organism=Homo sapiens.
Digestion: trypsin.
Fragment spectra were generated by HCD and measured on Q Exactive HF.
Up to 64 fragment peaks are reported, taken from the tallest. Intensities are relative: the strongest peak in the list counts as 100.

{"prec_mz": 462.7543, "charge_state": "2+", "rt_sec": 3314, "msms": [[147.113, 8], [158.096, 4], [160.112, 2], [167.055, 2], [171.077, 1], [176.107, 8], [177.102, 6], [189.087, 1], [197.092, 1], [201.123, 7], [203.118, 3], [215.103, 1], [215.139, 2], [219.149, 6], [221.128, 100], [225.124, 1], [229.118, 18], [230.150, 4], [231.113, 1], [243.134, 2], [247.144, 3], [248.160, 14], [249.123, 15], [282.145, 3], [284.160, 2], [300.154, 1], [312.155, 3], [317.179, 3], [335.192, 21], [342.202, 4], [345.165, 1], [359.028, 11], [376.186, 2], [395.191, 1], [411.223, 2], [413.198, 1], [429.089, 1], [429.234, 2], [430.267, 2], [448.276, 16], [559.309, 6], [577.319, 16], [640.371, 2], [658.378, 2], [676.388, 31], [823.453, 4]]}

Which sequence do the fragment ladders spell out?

A neutral mass of 923.494 Da follows from the precursor at m/z 462.7543 with charge 2+.

Here is the y series, read from the C-terminus and starting from water plus a proton (19.018):
y1 147.113: +128.095 = K
y2 248.160: +101.047 = T
y3 335.192: +87.032 = S
y4 448.276: +113.084 = L/I
y5 577.319: +129.043 = E
y6 676.388: +99.069 = V
y7 823.453: +147.065 = F
From the final y ion to the full peptide (MH+): 101.05 = T

The peptide assignment is TFVELSTK, for which the calculated mass is 923.496 Da. These steps cannot tell L from I.

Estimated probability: 0.99
Fragment assignments: a2 (221.13); y6 (676.39); y3 (335.19); internal VE (229.12); y5 (577.32); y4 (448.28); b2 (249.12); y2 (248.16); y1 (147.11); internal LS (201.12); y5-18 (559.31); internal FV-28 (219.15); internal VEL (342.20); y2-18 (230.15); y7 (823.45); internal FV (247.14); y3-18 (317.18); y6-18 (658.38); internal EL-28 (215.14); internal FVE (376.19); y4-18 (430.27); internal VELS (429.23); internal EL (243.13); internal ST-18 (171.08); internal EL-18 (225.12); b2-18 (231.11); internal ST (189.09)